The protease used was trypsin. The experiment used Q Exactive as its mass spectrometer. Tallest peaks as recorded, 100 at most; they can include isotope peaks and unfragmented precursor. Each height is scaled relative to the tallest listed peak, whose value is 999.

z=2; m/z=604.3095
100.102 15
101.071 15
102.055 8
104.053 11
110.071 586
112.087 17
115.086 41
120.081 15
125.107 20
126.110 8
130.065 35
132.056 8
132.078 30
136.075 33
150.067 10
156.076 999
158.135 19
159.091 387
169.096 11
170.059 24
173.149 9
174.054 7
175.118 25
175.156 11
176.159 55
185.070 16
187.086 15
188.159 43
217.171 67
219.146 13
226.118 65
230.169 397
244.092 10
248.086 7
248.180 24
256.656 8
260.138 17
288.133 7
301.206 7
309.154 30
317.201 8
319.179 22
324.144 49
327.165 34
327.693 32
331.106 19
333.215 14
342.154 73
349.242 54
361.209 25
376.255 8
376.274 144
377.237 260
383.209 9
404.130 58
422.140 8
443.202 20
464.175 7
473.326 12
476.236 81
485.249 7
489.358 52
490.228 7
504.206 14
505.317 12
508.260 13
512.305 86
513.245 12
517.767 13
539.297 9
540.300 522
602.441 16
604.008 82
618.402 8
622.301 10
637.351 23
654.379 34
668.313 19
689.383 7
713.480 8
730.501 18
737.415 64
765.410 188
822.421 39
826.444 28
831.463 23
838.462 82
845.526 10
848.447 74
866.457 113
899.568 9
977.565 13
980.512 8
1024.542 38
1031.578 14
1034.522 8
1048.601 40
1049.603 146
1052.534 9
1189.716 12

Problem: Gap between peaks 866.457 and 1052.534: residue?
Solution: The step is 186.077; tryptophan (W) has residue mass 186.079 and matches it.

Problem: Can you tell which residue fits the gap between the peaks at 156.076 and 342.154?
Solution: A gap of 186.078 fits tryptophan (W), residue mass 186.079.

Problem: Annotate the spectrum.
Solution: 156.076 = y1, 342.154 = y2, 443.202 = y3, 668.313 = y5, 377.237 = b1, 540.300 = b2, 637.351 = b3, 765.410 = b4, 866.457 = b5, 1052.534 = b6, 324.144 = y2-H2O, 848.447 = b5-H2O, 1034.522 = b6-H2O, 349.242 = a1, 512.305 = a2, 737.415 = a4, 838.462 = a5, 1024.542 = a6, 226.118 = internal PQ, 260.138 = internal TW-CO, 288.133 = internal TW, 309.154 = internal PQT-H2O, 327.165 = internal PQT, 490.228 = internal YPQT, 513.245 = internal PQTW, 101.071 = Imm-Q, 110.071 = Imm-H, 120.081 = Imm-F, 136.075 = Imm-Y, 159.091 = Imm-W, 230.169 = whole tag

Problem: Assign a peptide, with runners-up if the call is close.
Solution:
#1 [+229.1629]-FYPQTWH, probability 98%

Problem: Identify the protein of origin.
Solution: F5/8 type C domain-containing protein (NEMVEDRAFT_v1g239698, A7RP38), residues 107 to 113 (other genes whose proteins hold it: 1).

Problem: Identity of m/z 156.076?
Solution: The signal at m/z 156.076 corresponds to y1, namely the last residue (H), charge 1+.

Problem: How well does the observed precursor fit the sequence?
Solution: Error +1.6 ppm vs. calculated m/z 604.3085.